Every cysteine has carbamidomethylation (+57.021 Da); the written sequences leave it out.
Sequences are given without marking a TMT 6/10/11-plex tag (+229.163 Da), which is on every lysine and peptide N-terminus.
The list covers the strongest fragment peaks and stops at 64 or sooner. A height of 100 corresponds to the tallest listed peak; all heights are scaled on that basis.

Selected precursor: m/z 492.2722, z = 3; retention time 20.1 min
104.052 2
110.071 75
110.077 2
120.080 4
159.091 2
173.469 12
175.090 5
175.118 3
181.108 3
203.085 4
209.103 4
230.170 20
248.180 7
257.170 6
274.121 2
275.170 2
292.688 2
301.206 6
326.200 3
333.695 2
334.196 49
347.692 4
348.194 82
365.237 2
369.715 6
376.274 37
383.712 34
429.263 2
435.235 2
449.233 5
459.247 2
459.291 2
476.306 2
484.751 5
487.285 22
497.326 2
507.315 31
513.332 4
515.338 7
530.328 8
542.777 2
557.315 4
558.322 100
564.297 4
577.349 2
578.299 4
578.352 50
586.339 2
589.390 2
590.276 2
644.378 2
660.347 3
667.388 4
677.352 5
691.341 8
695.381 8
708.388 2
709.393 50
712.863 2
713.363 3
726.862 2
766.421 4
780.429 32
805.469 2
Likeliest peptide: AWAHAMAMK (99%)
Formula: C61[13C]8H109N15[15N]2O14S2 | Explained intensity: 78%
Fragment assignments:
* 376.274 = y1
* 507.315 = y2
* 578.352 = y3
* 709.393 = y4
* 780.429 = y5
* 459.247 = y6++
* 301.206 = b1
* 487.285 = b2
* 558.322 = b3
* 695.381 = b4
* 348.194 = b4++
* 766.421 = b5
* 383.712 = b5++
* 449.233 = b6++
* 484.751 = b7++
* 459.291 = a2
* 530.328 = a3
* 667.388 = a4
* 175.090 = int. AM-CO
* 181.108 = int. AH-CO
* 203.085 = int. AM
* 209.103 = int. AH
* 274.121 = int. AMA
* 104.052 = M immonium
* 110.071 = H immonium
* 159.091 = W immonium
* 230.170 = whole tag

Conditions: The sample was obtained from Thermochaetoides thermophila. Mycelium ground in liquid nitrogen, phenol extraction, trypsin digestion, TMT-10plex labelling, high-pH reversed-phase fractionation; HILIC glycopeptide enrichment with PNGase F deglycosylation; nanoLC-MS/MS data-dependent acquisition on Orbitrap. Peptides were produced with trypsin as the protease. Fragmentation: HCD; instrument: Q Exactive Plus.